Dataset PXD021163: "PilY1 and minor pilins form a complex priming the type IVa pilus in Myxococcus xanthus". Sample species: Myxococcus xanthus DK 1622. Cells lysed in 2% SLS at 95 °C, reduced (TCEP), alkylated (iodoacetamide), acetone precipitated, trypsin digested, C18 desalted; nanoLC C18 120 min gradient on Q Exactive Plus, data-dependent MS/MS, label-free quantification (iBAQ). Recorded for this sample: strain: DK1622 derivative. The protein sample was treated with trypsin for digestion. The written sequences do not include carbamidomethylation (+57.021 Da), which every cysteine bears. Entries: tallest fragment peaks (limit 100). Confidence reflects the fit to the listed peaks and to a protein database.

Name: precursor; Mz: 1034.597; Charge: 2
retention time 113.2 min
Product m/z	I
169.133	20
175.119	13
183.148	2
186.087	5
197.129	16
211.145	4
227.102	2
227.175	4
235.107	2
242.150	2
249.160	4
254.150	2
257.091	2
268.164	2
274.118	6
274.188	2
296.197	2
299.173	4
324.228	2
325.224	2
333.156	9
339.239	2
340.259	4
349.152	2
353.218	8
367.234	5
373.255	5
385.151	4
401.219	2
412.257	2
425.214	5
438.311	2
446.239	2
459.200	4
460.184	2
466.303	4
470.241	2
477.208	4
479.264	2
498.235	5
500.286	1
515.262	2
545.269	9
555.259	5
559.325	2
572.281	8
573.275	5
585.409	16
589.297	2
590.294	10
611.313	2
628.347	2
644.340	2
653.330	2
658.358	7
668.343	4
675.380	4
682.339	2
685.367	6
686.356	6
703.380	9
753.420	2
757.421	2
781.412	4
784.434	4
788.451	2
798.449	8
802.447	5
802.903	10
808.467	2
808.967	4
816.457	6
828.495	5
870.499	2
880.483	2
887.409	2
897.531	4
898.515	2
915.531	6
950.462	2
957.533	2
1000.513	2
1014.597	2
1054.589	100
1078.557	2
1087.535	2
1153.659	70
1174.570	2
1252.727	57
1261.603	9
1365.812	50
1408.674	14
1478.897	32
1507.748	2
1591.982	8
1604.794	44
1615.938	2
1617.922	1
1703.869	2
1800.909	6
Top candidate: GSFGQLLLVVPEQDLVVVR [0.99]
Modified residues: none
Chemical formula: C95H158N24O27
Matched intensity: 68%
Bond coverage: 13 of 18
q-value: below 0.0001
Organism: Myxococcus xanthus
Neutral mass: 2067.179 Da
Stretches of unproven order: G1-G4, Q13-D14, L15-V16
Fragment ions:
m/z 169.133: int(VP-CO)
m/z 175.119: y1
m/z 186.087: int(GQ)
m/z 197.129: int(VP)
m/z 227.102: int(PE)
m/z 227.175: int(LL)
m/z 235.107: int(SF)
m/z 242.150: int(QL)
m/z 274.118: b3-H2O
m/z 274.188: y2
m/z 296.197: int(VVP)
m/z 299.173: int(GQL)
m/z 333.156: int(FGQ)
m/z 340.259: int(LLL)
m/z 349.152: b4
m/z 373.255: y3
m/z 412.257: int(GQLL)
m/z 446.239: int(FGQL)
m/z 459.200: b5-H2O
m/z 460.184: b5-NH3
m/z 477.208: b5
m/z 572.281: b6-H2O
m/z 585.409: y5
m/z 590.294: b6
m/z 675.380: a7
m/z 682.339: int(PEQDLV)
m/z 685.367: b7-H2O
m/z 686.356: b7-NH3
m/z 703.380: b7
m/z 798.449: b8-H2O
m/z 816.457: b8
m/z 828.495: y7
m/z 915.531: b9
m/z 957.533: y8
m/z 1014.597: b10
m/z 1054.589: y9
m/z 1153.659: y10
m/z 1252.727: y11
m/z 1365.812: y12
m/z 1478.897: y13
m/z 1591.982: y14
Further peaks fit a co-eluting peptide: VGIPVPVFSSSLAYLDSYR/2 at m/z 1035.55, with b4 367.234, y3 425.214, b5 466.303, y5 653.330, y8 1000.513, y10 1174.570, y11 1261.603, y12 1408.674, y13 1507.748, y14 1604.794, y15 1703.869, y16 1800.909